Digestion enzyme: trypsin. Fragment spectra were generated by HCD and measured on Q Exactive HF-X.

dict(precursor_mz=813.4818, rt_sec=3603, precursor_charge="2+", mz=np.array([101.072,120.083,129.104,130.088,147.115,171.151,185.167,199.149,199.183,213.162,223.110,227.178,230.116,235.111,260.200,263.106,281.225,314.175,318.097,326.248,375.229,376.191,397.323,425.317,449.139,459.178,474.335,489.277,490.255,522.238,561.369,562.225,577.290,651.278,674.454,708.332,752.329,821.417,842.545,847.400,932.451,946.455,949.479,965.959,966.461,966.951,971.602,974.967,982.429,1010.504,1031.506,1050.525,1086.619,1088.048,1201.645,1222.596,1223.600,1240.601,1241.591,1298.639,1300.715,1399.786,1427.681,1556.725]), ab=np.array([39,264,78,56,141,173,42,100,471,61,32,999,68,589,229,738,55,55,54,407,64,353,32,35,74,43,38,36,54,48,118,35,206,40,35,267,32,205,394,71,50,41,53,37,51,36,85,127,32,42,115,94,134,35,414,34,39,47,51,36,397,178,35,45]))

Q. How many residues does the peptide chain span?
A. Residue count: 15.

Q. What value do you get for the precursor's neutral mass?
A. Result 1624.949 Da; calc: (m/z − 1.00728) × 2.

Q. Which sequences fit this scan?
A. ILVVDDEPAISTLLK, firm, 99%

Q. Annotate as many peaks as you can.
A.
  147.115 y1 +K
  260.200 y2 +L
  474.335 y4 +TL
  561.369 y5 +S
  674.454 y6 +I
  842.545 y8 +PA
  1086.619 y10 +DE
  1201.645 y11 +D
  1300.715 y12 +V
  1399.786 y13 +V
  227.178 b2 +IL
  326.248 b3 +V
  425.317 b4 +V
  129.104 y1-18
  130.088 y1-17
  199.183 a2
  397.323 a4
  185.167 LV-28 internal
  213.162 LV internal
  314.175 VVD internal
  459.178 VDDE internal

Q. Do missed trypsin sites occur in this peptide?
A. No, none.

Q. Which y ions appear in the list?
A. y1, y2, y4, y5, y6, y8, y10, y11, y12 and y13.